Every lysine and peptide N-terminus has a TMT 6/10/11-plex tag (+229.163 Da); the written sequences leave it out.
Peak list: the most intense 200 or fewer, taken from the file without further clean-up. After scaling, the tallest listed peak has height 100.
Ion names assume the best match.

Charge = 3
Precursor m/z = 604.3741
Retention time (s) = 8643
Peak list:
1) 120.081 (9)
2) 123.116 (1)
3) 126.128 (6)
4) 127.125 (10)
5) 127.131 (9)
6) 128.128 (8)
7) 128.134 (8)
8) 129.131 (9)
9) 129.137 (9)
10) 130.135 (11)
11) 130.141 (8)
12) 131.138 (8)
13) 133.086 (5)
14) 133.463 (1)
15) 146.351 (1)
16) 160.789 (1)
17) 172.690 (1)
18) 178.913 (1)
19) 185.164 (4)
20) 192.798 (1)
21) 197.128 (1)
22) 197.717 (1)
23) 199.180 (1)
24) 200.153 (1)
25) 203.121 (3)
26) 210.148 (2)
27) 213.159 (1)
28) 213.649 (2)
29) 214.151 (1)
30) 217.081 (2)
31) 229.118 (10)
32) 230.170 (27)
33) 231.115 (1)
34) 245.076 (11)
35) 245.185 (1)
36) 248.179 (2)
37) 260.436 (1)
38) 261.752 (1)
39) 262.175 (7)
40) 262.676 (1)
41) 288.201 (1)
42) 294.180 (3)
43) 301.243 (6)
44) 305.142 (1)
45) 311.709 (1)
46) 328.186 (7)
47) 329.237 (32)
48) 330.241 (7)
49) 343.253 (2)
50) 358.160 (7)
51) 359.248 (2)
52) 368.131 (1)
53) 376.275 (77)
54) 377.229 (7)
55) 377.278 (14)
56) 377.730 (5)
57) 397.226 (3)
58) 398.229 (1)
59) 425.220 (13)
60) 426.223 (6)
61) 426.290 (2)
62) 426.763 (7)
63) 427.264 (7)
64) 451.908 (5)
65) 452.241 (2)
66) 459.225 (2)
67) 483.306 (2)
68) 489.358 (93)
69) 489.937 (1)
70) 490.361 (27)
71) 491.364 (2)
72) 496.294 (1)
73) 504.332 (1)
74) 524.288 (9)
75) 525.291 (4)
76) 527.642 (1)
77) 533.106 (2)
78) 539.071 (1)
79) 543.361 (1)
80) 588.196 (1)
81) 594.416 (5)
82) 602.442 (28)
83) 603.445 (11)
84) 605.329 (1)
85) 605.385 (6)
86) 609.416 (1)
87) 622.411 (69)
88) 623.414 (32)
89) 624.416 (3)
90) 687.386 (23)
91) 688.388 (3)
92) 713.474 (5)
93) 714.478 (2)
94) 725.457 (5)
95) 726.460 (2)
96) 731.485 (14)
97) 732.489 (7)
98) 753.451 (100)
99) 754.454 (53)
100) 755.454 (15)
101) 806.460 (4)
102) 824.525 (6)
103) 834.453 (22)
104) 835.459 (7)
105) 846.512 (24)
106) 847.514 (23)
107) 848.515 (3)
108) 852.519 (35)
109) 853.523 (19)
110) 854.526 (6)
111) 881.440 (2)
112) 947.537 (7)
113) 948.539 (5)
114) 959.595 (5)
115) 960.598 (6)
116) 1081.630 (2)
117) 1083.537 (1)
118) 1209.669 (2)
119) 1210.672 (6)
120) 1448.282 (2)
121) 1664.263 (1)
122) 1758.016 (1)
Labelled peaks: 376.275 y1, 489.358 y2, 245.185 y2++, 602.442 y3, 731.485 y4, 846.512 y5, 959.595 y6, 329.237 b1, 426.290 b2, 622.411 b4, 753.451 b5, 852.519 b6, 1209.669 b9, 359.248 y1-NH3, 713.474 y4-H2O, 301.243 a1, 594.416 a4, 725.457 a5, 824.525 a6, 185.164 internal VI-CO, 197.128 internal PV, 203.121 internal VM-CO, 213.159 internal VI, 217.081 internal DE-CO, 229.118 internal ID, 231.115 internal VM, 245.076 internal DE, 294.180 internal PPV, 328.186 internal VID, 358.160 internal IDE, 425.220 internal PPVM, 459.225 internal MVID, 524.288 internal PPVMV, 230.170 tag ion, 126.128 tag reporter, 127.125 tag reporter, 127.131 tag reporter, 128.128 tag reporter, 128.134 tag reporter, 129.131 tag reporter, 129.137 tag reporter, 130.135 tag reporter, 130.141 tag reporter, 131.138 tag reporter, 330.241 b1 13C, 377.278 y1 13C, 426.223 internal PPVM 13C, 490.361 y2 13C, 491.364 y2 13C2, 525.291 internal PPVMV 13C, 603.445 y3 13C, 623.414 b4 13C, 624.416 b4 13C2, 714.478 y4-H2O 13C, 726.460 a5 13C, 732.489 y4 13C, 754.454 b5 13C, 755.454 b5 13C2, 847.514 y5 13C, 848.515 y5 13C2, 853.523 b6 13C, 854.526 b6 13C2
Rank 1: VPPVMVIDEILK
Confidence: high, 99%
Molecular formula: C79[13C]8H149N15[15N]2O21S
Theoretical neutral mass: 1810.1044 Da
Intensity explained: 82%
Species: Drosophila melanogaster
Measured neutral mass: 1810.100 Da
Order not shown by the fragments: P3-V4

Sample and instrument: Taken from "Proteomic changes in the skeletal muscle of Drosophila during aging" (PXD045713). Sample species: Drosophila melanogaster. The protease here was trypsin. Fragment spectra were generated by HCD and measured on Orbitrap Fusion.